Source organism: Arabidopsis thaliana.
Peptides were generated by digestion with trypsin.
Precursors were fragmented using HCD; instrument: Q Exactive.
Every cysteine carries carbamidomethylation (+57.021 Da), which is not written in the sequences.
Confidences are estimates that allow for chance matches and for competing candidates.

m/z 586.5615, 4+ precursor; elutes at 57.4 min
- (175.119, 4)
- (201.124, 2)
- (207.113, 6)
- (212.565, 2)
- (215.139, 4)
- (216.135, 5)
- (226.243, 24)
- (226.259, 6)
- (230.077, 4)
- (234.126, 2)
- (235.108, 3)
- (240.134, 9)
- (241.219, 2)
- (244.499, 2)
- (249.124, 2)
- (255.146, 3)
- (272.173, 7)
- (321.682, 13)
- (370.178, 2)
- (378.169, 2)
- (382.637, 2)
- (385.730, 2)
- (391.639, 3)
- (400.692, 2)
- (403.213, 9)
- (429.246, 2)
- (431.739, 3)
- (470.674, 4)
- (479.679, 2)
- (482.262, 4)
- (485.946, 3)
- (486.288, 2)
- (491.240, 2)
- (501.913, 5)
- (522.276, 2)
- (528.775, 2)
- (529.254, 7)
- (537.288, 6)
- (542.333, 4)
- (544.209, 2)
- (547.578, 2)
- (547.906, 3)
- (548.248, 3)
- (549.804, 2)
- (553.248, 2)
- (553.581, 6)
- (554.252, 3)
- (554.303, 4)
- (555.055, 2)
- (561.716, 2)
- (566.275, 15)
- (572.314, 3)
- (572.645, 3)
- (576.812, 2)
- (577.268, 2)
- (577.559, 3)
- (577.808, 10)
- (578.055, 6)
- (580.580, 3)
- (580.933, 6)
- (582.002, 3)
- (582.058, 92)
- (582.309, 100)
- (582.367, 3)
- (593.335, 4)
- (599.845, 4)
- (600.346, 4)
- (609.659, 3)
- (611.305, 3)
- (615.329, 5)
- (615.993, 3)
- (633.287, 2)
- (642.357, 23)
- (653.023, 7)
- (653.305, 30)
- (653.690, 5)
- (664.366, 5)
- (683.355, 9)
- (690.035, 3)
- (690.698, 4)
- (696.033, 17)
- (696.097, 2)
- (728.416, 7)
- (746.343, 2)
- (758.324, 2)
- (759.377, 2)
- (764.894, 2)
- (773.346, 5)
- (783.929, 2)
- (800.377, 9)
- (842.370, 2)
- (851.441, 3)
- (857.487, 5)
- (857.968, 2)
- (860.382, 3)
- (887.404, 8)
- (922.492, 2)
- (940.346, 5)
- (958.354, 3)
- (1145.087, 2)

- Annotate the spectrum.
  y1+	175.119
internal-LS	201.124
internal-SK	216.135
b2-H2O+	240.134
y5++	321.682
y6++	385.730
y7++	429.246
b4-H2O+	482.262
y12+++	485.946
y17++++	522.276
y9++	542.333
y18++++	554.303
y14+++	572.314
y14+++ iso1	572.645
p-H2O++++	582.058
p-NH3++++	582.309
y10++	599.845
y10++ iso1	600.346
b5-H2O+	611.305
y15+++	615.329
y5+	642.357
y16+++	653.023
y11++	664.366
y17+++	696.033
y12++	728.416
y13-NH3++	783.929
b14++	851.441
y7+	857.487
y14++	857.968
y15++	922.492

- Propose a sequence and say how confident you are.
  EKEIEMQKEDLLSKPEQIR 0.99